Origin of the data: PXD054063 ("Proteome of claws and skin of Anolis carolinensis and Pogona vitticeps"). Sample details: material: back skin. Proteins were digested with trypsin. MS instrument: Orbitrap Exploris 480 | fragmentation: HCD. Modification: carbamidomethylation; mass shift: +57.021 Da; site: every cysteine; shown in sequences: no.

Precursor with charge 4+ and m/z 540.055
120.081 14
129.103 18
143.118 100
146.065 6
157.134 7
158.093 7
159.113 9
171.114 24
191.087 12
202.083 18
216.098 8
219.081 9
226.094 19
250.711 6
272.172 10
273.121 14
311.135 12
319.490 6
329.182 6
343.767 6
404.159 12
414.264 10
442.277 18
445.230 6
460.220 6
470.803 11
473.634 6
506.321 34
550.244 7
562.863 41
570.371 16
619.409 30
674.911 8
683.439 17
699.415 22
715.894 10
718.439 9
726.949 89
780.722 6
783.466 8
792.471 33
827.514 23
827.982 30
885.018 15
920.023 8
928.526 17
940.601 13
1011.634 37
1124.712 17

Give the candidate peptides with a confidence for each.
GLMSNAMSQLIALKEKGLPR
Posterior probability: 99%

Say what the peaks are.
[(143.118, "a2"), (158.093, "y1-NH3"), (171.114, "b2"), (191.087, "MS-CO internal"), (202.083, "SN internal"), (216.098, "SQ internal"), (219.081, "MS internal"), (272.172, "y2"), (273.121, "SNA internal"), (329.182, "SQL internal"), (404.159, "MSNA internal"), (414.264, "y7^2+"), (442.277, "y4"), (470.803, "y8^2+"), (506.321, "y9^2+"), (562.863, "y10^2+"), (570.371, "y5"), (619.409, "y11^2+"), (674.911, "y12-NH3^2+"), (683.439, "y12^2+"), (699.415, "y6"), (718.439, "y13-NH3^2+"), (726.949, "y13^2+"), (783.466, "y14-H2O^2+"), (792.471, "y14^2+"), (827.514, "y7"), (827.982, "y15^2+"), (885.018, "y16^2+"), (920.023, "y17-NH3^2+"), (928.526, "y17^2+"), (940.601, "y8"), (1011.634, "y9"), (1124.712, "y10")]

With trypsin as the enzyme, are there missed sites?
2, on the C-terminal side of K14 and K16.

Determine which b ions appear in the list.
b2.

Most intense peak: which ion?
mz=143.118; ion=a2; description=the first 2 residues (GL), charge 1+, minus CO